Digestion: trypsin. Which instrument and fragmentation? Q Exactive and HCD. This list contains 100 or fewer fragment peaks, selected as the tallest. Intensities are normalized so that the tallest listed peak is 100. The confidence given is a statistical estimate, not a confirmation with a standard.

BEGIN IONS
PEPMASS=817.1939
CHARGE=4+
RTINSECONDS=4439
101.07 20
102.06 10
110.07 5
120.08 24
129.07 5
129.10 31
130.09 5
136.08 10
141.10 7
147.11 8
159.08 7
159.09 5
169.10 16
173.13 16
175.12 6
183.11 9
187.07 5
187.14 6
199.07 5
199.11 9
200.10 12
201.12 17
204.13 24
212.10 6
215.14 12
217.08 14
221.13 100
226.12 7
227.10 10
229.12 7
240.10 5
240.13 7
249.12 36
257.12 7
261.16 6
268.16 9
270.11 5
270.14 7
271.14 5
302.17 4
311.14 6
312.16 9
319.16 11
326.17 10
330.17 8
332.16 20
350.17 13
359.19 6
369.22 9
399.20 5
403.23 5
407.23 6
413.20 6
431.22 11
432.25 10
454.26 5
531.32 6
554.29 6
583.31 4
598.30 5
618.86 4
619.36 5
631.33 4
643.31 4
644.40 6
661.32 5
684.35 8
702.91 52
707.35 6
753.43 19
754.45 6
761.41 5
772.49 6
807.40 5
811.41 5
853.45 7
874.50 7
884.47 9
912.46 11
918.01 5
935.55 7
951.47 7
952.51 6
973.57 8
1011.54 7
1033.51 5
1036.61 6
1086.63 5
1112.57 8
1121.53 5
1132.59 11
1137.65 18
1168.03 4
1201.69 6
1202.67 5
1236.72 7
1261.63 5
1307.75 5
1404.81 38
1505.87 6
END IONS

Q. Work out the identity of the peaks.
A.
ion	m/z
y1 +K	147.11
y2 +G	204.13
y3 +N[+0.9840]	319.16
y4 +I	432.25
y5 +V	531.32
y6 +L	644.40
y7 +K	772.49
y8 +Y	935.55
y9 +T	1036.61
y10 +T	1137.65
y11 +V	1236.72
y11 2+	618.86
y12 +A	1307.75
y13 +P	1404.81
y13 2+	702.91
y14 +T	1505.87
y14 2+	753.43
y16 2+ +EL	874.50
y17 2+ +S	918.01
b2 +TF	249.12
b3 +T	350.17
b9	1033.51
b10 +V	1132.59
y1-H2O	129.10
y1-NH3	130.09
b3-H2O	332.16
b6-H2O	661.32
a2	221.13
int. PA-CO	141.10
int. AS	159.08
int. PA	169.10
int. TV-CO	173.13
int. TV-H2O	183.11
int. DA	187.07
int. LT-CO	187.14
int. SE-H2O	199.07
int. TP	199.11
int. TV	201.12
int. LT	215.14
int. SE	217.08
int. PE	227.10
int. EV	229.12
int. PAV	268.16
int. TPA	270.14
int. TVT	302.17
int. VTE-H2O	312.16
int. PEV	326.17
int. VTE	330.17
int. TEK	359.19
int. KPEV	454.26
int. PEVID	554.29
imm. E	102.06
imm. F	120.08
imm. Y	136.08
y11 2+ isotope	619.36

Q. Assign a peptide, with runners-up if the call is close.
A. TFTVTEKPEVIDASELTPAVTTYKLVIN[+0.9840]GK [0.99]

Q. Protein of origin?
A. Immunoglobulin G-binding protein G (spg, P06654, Streptococcus sp.), residues 277 to 306.

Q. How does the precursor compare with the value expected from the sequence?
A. That is an error of +2.6 ppm, since the calculated m/z is 817.1918.

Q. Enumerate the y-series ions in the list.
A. y1, y2, y3, y4, y5, y6, y7, y8, y9, y10, y11, y12, y13, y14, y16 and y17.

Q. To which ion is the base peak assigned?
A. m/z 221.13 is a2: the first 2 residues (TF), charge 1+, minus CO.